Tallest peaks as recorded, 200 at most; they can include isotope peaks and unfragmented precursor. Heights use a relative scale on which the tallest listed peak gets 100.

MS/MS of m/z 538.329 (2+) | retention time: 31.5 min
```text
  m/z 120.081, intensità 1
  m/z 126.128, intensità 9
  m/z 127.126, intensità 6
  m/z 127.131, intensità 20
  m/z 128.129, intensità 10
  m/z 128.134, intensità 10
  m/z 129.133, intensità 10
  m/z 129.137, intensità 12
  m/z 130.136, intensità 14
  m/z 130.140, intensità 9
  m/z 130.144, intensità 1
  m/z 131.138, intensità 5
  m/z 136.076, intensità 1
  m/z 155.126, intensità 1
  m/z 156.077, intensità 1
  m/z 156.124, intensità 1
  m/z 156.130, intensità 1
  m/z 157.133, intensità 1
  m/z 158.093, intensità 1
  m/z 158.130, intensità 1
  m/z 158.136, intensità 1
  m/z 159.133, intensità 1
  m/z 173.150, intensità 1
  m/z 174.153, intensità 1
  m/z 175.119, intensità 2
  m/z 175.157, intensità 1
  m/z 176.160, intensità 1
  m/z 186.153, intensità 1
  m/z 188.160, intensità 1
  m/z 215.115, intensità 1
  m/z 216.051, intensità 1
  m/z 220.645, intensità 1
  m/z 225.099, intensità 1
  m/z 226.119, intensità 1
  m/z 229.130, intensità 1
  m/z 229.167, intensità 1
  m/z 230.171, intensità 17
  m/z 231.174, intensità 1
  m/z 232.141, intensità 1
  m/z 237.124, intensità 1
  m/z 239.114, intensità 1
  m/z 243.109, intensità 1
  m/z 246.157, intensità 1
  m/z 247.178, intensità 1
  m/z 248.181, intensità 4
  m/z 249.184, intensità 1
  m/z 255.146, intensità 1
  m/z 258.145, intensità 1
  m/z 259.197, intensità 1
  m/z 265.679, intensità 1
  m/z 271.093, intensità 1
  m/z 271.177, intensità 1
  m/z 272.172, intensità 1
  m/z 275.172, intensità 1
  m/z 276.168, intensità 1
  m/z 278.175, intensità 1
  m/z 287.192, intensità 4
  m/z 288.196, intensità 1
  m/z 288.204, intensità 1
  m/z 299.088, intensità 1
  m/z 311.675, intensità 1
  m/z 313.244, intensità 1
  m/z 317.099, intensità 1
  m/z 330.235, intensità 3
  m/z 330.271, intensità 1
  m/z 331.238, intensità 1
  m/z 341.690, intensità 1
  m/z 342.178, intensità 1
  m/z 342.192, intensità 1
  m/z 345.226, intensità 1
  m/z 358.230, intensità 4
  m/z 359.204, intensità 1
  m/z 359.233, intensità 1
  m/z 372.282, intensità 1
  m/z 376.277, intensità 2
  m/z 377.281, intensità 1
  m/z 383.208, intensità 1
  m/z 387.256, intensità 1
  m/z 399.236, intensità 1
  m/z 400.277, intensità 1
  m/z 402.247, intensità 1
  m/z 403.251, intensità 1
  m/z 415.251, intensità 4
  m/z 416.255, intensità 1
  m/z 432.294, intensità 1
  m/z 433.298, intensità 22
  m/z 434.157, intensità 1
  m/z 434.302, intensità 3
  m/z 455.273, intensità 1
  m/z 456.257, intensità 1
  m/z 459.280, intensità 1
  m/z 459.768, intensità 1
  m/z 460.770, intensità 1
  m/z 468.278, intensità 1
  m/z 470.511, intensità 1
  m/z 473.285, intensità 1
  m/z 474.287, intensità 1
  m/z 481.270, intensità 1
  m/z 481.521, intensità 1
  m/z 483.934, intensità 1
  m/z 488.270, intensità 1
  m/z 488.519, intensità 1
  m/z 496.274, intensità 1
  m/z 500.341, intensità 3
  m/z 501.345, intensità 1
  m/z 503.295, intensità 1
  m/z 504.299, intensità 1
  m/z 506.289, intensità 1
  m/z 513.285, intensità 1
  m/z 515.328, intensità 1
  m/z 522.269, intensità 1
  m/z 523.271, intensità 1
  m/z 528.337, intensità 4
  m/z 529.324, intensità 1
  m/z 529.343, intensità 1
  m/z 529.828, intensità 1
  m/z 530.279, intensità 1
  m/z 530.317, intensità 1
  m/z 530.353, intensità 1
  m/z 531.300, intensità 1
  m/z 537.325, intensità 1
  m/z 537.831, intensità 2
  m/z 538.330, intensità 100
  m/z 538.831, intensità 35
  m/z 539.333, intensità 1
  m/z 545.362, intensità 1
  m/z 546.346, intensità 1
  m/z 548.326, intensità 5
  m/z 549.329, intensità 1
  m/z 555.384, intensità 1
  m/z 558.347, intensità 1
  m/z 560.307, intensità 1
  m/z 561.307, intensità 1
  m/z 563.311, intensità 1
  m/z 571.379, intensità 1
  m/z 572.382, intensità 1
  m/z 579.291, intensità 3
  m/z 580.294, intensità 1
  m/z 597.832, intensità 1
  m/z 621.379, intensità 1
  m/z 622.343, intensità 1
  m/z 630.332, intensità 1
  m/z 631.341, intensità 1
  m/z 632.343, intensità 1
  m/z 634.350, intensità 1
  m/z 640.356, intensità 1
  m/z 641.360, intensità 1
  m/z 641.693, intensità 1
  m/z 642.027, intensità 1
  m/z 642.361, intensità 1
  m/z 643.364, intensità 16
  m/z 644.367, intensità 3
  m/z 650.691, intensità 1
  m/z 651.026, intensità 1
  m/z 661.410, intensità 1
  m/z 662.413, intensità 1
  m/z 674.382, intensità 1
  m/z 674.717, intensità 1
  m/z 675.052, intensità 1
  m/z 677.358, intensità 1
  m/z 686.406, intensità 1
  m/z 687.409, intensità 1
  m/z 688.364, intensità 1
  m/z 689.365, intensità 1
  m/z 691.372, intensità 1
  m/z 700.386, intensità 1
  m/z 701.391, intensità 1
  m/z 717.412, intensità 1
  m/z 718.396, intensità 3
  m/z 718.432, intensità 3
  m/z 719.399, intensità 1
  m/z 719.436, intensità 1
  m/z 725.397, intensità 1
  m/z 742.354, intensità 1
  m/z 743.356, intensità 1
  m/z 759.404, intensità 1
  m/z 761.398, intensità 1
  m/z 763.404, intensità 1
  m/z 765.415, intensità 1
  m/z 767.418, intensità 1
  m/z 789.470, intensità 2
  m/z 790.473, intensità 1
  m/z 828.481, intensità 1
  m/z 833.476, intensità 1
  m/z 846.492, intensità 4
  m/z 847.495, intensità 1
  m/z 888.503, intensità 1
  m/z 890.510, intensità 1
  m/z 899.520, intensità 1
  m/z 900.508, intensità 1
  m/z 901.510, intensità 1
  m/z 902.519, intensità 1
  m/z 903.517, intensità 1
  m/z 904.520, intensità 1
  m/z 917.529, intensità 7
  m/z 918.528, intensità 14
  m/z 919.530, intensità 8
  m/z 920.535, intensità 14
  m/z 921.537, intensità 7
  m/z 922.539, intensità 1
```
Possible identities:
1. [TMT6plex]-GAGIDGK[TMT6plex] (0.99)
Modified residues: a TMT 6/10/11-plex tag on the N-terminus and a TMT 6/10/11-plex tag on K7 | Cleavages seen: 6 of 6 | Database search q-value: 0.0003 | Protein match: Glutamate synthase [NADH] (Glts, M9NFH8) | Organism: Drosophila melanogaster | Precursor neutral mass: 1074.643 Da
Peak assignments: p^2+ (538.33), p^2+ 13C (538.83), y2 (433.30), reporter (127.13), cleaved tag (230.17), b5 (643.36), reporter (130.14), reporter (129.14), reporter (128.13), reporter (129.13), reporter (128.13), reporter (126.13), reporter (130.14), reporter (127.13), y3 (548.33), reporter (131.14), b3 (415.25), b1 (287.19), b2 (358.23), b4 (528.34), b5 13C (644.37), a4 (500.34), y5 (718.43), a2 (330.24), y2 13C (434.30), y6 (789.47), y1 (376.28), p-18^2+ (529.32), a1 (259.20), b6 (700.39), y4 (661.41), cleaved tag 13C (231.17), y3 13C (549.33), y5 13C (719.44), y6 13C (790.47), a4 13C (501.35), a3 (387.26), p-18^2+ 13C (529.83), b3 13C (416.26), b2 13C (359.23), y3-17 (531.30), reporter (130.14), p^2+ 13C2 (539.33), a2 13C (331.24), y4 13C (662.41), b1 13C (288.20), y1 13C (377.28), b6 13C (701.39), y3-18 (530.32), b4 13C (529.34)

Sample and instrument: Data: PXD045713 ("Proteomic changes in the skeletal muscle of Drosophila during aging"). Organism(s): Drosophila melanogaster. Experimental condition: run type: fraction series; strain: w1118; material: thorax (skeletal muscle), male; mixed conditions: age 1 week and 8 weeks; fraction: 14. Proteins were subjected to digestion with trypsin. Spectra were recorded on Orbitrap Fusion using HCD fragmentation.